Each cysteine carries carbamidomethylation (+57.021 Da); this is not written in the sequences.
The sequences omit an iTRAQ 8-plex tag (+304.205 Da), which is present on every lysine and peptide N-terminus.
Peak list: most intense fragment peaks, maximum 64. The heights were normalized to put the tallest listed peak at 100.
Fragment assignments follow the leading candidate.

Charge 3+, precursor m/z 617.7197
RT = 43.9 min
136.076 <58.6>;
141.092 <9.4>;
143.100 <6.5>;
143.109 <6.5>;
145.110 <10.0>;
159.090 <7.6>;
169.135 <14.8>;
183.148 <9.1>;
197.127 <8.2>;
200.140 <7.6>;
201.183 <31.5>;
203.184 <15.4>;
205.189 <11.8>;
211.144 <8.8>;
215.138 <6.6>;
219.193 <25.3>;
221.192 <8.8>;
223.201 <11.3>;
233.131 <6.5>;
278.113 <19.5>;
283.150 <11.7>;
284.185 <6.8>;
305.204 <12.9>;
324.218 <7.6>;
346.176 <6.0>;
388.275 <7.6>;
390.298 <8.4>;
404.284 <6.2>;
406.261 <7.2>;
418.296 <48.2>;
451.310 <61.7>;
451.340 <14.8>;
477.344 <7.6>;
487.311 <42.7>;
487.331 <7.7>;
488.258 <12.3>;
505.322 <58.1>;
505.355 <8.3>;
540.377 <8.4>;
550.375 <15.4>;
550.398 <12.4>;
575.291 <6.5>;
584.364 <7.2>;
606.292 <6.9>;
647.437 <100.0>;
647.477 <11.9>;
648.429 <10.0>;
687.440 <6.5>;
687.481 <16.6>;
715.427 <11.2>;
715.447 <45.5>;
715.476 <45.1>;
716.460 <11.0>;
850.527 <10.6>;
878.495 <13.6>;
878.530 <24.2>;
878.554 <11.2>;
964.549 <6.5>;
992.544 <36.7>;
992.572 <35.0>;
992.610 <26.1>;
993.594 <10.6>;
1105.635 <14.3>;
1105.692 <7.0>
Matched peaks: y1 +K at 451.31; y2 +V at 550.38; y3 +P at 647.44; y3^2+ at 324.22; y6^2+ +NLV at 487.31; b1 +L at 418.30; b2 +S at 505.32; b4 +PI at 715.48; b5 +Y at 878.53; b6 +N at 992.57; b7 +L at 1105.64; b3-H2O at 584.36; a1 at 390.30; a5 at 850.53; int PI-CO at 183.15; int VP at 197.13; int PI at 211.14; int YN at 278.11; Y immonium at 136.08
Candidate: LSPIYNLVPVK - 99%
Mods: only the fixed ones | Formula: C74[13C]14H147N19[15N]2O21 | Error: -6.4 ppm | Matched intensity: 52% | Bonds covered: 9 of 10 | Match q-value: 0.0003 | Protein: Complement component C9 (C9, A0ABI8A5A3) | Protein positions: 478-488 | Order not fixed by the main ion series: P3-I4

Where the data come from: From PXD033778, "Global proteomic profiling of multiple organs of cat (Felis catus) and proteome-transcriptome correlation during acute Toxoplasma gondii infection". Sample: Felis catus. Conditions of this sample: time: 7 days post-infection. Protease for the digest: trypsin. Instrument | TripleTOF 5600.